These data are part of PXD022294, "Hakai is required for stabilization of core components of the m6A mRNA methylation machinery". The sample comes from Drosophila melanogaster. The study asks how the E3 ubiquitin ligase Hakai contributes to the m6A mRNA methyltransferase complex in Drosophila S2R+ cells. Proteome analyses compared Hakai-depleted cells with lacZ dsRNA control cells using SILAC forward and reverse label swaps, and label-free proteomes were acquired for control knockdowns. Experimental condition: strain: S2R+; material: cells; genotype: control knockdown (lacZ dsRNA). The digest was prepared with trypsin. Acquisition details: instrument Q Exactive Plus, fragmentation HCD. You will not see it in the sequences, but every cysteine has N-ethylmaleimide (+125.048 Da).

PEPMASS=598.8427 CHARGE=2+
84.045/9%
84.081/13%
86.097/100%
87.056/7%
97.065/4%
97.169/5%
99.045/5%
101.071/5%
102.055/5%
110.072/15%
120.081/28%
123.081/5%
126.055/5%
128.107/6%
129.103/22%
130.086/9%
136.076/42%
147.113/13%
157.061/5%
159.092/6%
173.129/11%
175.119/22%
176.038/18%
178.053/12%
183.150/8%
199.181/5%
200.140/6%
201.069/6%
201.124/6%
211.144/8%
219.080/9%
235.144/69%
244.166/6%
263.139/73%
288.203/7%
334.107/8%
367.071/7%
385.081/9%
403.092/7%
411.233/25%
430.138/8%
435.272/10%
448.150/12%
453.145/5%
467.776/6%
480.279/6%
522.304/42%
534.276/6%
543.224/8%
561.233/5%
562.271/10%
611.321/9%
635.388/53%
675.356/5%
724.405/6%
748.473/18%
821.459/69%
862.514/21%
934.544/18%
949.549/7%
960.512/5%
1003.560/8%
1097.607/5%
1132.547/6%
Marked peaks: 84.081 (K-NH3 immonium), 86.097 (L/I immonium), 129.103 (y1-H2O), 130.086 (y1-NH3), 136.076 (Y immonium), 147.113 (y1), 183.150 (internal LP-CO), 211.144 (internal LP), 235.144 (a2), 263.139 (b2), 411.233 (y7^2+), 467.776 (y8^2+), 480.279 (y4), 562.271 (internal PLMGY), 611.321 (y5), 675.356 (internal PLMGYI), 724.405 (y6), 821.459 (y7), 934.544 (y8), 1097.607 (y9)
Leading candidate: VYLPLMGYIK, 99%
Theoretical neutral mass: 1195.6675 Da | Backbone bonds with an ion: 7 of 9 | Species: Drosophila melanogaster | Precursor neutral mass: 1195.671 Da